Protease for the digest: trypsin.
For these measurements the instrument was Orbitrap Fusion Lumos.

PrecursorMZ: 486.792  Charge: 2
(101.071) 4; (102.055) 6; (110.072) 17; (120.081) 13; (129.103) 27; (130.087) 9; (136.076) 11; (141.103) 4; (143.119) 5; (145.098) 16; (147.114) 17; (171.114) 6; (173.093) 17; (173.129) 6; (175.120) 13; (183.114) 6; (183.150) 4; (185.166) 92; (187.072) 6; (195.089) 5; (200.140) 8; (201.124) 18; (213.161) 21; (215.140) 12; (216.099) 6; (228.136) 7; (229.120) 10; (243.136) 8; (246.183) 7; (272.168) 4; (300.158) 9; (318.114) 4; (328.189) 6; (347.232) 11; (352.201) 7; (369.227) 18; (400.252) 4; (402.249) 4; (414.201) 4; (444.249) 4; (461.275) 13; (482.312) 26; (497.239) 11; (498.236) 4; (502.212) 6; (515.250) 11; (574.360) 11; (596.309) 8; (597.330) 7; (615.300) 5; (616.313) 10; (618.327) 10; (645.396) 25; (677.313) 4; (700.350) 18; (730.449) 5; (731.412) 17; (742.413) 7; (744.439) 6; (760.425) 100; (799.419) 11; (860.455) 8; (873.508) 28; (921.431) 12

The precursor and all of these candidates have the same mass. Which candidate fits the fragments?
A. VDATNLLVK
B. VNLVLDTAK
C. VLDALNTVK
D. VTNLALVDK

C, VLDALNTVK. Matches (b and y ions) = 3 for A, 2 for B, 10 for C and 3 for D.

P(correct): 99%
Matched peaks: y1 147.114, y2 246.183, y3 347.232, y4 461.275, y5 574.360, y6 645.396, y7 760.425, y8 873.508, b2 213.161, b3 328.189, y1-H2O 129.103, y1-NH3 130.087, y4-NH3 444.249, y7-H2O 742.413, a2 185.166, internal-TV-CO 173.129, internal-TV-H2O 183.114, internal-DA 187.072, internal-LN-CO 200.140, internal-TV 201.124, internal-NT 216.099, internal-LN 228.136, internal-LD 229.120, internal-LDA 300.158, internal-DALN 414.201